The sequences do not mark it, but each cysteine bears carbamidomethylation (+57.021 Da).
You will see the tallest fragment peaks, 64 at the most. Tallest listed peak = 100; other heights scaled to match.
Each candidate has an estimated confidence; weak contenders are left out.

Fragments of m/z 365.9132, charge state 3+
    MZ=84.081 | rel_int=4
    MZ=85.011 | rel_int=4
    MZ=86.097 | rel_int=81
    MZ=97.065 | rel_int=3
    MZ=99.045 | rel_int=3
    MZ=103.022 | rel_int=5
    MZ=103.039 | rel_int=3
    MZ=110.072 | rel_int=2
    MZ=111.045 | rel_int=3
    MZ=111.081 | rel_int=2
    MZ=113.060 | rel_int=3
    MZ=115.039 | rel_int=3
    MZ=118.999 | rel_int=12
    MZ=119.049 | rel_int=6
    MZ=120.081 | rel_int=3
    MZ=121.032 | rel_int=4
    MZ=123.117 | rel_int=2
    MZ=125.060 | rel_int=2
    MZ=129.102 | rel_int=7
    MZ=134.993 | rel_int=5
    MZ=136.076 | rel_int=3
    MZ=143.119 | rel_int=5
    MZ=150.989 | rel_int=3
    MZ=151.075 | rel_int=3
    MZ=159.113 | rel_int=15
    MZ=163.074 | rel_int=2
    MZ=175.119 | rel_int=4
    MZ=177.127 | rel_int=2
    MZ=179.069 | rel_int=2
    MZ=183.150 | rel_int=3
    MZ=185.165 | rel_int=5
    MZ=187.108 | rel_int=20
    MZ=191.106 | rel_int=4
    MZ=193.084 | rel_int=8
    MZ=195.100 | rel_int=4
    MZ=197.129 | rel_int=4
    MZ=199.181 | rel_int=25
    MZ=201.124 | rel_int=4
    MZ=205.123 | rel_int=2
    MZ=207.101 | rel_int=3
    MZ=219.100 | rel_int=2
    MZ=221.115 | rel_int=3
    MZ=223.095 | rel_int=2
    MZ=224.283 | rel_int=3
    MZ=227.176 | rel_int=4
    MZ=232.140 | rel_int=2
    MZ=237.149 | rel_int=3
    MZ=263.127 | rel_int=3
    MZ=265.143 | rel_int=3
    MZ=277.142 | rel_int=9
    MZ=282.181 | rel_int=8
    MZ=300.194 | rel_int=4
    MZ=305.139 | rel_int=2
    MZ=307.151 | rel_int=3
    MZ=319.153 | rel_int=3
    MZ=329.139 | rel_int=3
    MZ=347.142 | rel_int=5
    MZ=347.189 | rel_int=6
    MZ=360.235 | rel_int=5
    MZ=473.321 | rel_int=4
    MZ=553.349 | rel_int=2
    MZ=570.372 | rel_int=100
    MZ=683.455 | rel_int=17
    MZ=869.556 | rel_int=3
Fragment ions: 175.119: y1+, 232.140: y2+, 360.235: y3+, 473.321: y4+, 570.372: y5+, 683.455: y6+, 869.556: y8+, 227.176: b2+, 553.349: y5-NH3+, 199.181: a2+, 159.113: int(SV-CO), 187.108: int(SV), 201.124: int(LS), 282.181: int(LSV-H2O), 300.194: int(LSV), 84.081: imm(K-NH3), 86.097: imm(L/I)
Hits:
1. LLSVIPLKGR (99%)
Error: +0.2 ppm
Bonds covered: 7 of 9
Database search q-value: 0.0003
Source protein: Exosome complex component RRP4 (RRP4, P38792)
Taxon: Saccharomyces cerevisiae
Neutral mass: 1094.718 Da

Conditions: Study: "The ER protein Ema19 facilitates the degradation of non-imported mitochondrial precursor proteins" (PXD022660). Organisms in this study: Chlamydomonas reinhardtii and Saccharomyces cerevisiae. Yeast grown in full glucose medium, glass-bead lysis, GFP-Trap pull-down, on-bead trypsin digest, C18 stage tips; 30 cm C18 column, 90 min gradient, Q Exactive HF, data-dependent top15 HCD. Experimental condition: material: cell lysate; medium: full medium with 2% glucose; extract: GFP-Trap co-immunoprecipitation, on-bead tryptic digest. The digestion used trypsin. The instrument used was Q Exactive HF. Fragments with a clear isotope pattern were recalculated as singly charged ions.